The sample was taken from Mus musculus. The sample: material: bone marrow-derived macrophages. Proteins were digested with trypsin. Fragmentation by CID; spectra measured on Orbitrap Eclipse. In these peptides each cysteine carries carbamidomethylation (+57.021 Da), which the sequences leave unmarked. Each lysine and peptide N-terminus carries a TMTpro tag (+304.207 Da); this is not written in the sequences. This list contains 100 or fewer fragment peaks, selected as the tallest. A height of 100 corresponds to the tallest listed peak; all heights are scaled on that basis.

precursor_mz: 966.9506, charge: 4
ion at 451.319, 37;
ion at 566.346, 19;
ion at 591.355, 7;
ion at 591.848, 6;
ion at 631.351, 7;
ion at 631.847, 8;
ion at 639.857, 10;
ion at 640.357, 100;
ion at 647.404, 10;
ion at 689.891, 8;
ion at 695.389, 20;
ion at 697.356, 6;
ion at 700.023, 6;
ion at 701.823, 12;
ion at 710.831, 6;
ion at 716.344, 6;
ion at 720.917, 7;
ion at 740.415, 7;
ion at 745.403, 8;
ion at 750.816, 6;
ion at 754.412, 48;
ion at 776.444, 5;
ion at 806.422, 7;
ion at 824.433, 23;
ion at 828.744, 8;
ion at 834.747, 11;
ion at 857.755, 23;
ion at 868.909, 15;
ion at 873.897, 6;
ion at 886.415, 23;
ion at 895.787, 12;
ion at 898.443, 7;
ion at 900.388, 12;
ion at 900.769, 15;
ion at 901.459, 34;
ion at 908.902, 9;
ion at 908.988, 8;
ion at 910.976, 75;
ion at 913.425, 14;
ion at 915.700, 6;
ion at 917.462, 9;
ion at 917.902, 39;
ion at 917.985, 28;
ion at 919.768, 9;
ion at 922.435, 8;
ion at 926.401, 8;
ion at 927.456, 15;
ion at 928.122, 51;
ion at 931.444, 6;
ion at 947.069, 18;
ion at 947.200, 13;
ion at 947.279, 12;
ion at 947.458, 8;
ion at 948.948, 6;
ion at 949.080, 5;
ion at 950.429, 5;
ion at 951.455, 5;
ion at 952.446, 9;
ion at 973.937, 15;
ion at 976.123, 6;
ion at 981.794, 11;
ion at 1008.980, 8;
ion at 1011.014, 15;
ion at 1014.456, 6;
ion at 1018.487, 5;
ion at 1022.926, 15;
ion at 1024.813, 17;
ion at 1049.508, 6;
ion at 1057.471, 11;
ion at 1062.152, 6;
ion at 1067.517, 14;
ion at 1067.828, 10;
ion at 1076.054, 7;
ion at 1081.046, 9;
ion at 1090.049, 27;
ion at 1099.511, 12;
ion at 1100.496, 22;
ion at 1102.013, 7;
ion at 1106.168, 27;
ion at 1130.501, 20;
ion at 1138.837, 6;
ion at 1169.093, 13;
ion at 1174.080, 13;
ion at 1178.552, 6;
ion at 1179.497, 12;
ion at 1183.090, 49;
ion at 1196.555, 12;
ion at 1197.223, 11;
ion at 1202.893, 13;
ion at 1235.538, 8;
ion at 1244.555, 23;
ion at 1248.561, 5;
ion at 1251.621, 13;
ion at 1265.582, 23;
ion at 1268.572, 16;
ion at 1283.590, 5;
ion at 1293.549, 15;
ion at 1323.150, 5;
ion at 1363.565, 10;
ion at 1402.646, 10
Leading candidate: RREFITGDVEPTDAESAWHS(+79.97)ENEEEDK
P(correct): 98%
Other contenders: n/a
Modified residues: phosphorylation on S20
Formula: C149[13C]14H249N40[15N]4O62P
Calculated monoisotopic mass: 3863.7773 Da
Mass error: -1.0 ppm
Explained intensity: 52%
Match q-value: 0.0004
Source protein: Nucleosome assembly protein 1-like 4 (Nap1l4, Q78ZA7)
Residues: 106-132
Organism: Mus musculus
Neutral mass: 3863.773 Da
Residues the ladder does not order: R1-D8, P11-D13, A14-E15, S16-A17, N22-E23
Ions assigned: 451.319 y1; 566.346 y2; 631.351 b8-H2O^2; 631.847 b8-NH3^2; 640.357 b8^2; 689.891 b9^2; 695.389 y3; 701.823 y9-H3PO4^2; 745.403 b10-H2O^2; 750.816 y9^2; 754.412 b10^2; 806.422 y4-H2O; 824.433 y4; 834.747 b19^3; 873.897 y12-H3PO4^2; 910.976 b13^2; 973.937 y14-H3PO4^2; 1011.014 b15^2; 1014.456 b23^3; 1022.926 y14^2; 1049.508 y6-H2O; 1057.471 b24^3; 1067.517 y6; 1081.046 b17-H2O^2; 1090.049 b17^2; 1100.496 b25^3; 1130.501 y17-H3PO4^2; 1138.837 b26^3; 1174.080 b18-H2O^2; 1178.552 y7-H2O; 1179.497 y17^2; 1183.090 b18^2; 1196.555 y7; 1244.555 y19-H3PO4^2; 1251.621 b19^2; 1265.582 y8-H3PO4; 1293.549 y19^2; 1363.565 y8; 1402.646 y9-H3PO4